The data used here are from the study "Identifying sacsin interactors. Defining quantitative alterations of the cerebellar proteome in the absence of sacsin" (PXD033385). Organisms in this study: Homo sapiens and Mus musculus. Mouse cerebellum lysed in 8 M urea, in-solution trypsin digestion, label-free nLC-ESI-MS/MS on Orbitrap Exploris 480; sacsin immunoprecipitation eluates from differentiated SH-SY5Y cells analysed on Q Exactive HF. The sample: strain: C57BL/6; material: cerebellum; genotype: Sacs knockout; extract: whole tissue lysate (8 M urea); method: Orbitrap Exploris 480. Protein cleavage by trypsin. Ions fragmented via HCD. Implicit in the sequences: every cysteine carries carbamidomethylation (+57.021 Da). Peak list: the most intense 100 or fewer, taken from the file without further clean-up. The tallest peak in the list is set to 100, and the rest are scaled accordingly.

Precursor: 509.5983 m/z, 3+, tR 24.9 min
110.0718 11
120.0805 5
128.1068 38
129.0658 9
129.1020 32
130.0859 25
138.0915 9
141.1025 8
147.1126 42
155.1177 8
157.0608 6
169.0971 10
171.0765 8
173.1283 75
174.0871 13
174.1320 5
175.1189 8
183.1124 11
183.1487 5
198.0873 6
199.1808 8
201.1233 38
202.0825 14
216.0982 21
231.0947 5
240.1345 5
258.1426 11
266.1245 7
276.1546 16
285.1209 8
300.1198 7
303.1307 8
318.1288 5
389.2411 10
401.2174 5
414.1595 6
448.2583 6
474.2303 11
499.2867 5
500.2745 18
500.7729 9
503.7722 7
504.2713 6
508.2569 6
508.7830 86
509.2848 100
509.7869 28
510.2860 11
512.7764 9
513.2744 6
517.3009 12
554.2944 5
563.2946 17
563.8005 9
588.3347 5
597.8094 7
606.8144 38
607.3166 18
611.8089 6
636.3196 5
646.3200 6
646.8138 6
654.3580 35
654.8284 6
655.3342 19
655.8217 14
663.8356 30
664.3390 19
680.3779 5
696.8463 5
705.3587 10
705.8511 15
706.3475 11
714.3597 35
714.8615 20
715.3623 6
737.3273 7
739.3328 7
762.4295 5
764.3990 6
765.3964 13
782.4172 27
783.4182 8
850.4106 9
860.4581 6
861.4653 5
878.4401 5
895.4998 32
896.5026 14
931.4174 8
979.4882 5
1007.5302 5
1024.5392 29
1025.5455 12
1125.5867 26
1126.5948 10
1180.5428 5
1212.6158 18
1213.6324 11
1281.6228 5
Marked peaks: 147.1126 -> y(1) | 276.1546 -> y(2) | 389.2411 -> y(3) | 517.3009 -> y(4) | 654.3580 -> y(5) | 782.4172 -> y(6) | 895.4998 -> y(7) | 448.2583 -> y(7)^2 | 1024.5392 -> y(8) | 512.7764 -> y(8)^2 | 1125.5867 -> y(9) | 563.2946 -> y(9)^2 | 1212.6158 -> y(10) | 606.8144 -> y(10)^2 | 663.8356 -> y(11)^2 | 714.3597 -> y(12)^2 | 201.1233 -> b(2) | 129.1020 -> y(1)-18 | 130.0859 -> y(1)-17 | 258.1426 -> y(2)-18 | 499.2867 -> y(4)-18 | 500.2745 -> y(4)-17 | 764.3990 -> y(6)-18 | 765.3964 -> y(6)-17 | 1007.5302 -> y(8)-17 | 503.7722 -> y(8)-18^2 | 554.2944 -> y(9)-18^2 | 597.8094 -> y(10)-18^2 | 654.8284 -> y(11)-18^2 | 705.3587 -> y(12)-18^2 | 705.8511 -> y(12)-17^2 | 183.1124 -> b(2)-18 | 173.1283 -> a(2) | 174.0871 -> int. NS-28 | 198.0873 -> int. TN-18 | 202.0825 -> int. NS | 216.0982 -> int. TN | 266.1245 -> int. QH | 285.1209 -> int. TNS-18 | 300.1198 -> int. STE-18 | 303.1307 -> int. TNS | 318.1288 -> int. STE | 110.0718 -> imm. H | 174.1320 -> a(2) isotope | 504.2713 -> y(8)-18^2 isotope | 513.2744 -> y(8)^2 isotope | 563.8005 -> y(9)^2 isotope | 607.3166 -> y(10)^2 isotope | 664.3390 -> y(11)^2 isotope | 706.3475 -> y(12)-17^2 isotope | 714.8615 -> y(12)^2 isotope | 715.3623 -> y(12)^2 2nd isotope | 783.4182 -> y(6) isotope | 896.5026 -> y(7) isotope | 1025.5455 -> y(8) isotope | 1126.5948 -> y(9) isotope
Plausible peptides:
1) VTNSTELQHQLEK, probability 0.99
Molecular formula: C64H107N19O24
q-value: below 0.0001
Protein's organism: Mus musculus
Neutral mass: 1525.773 Da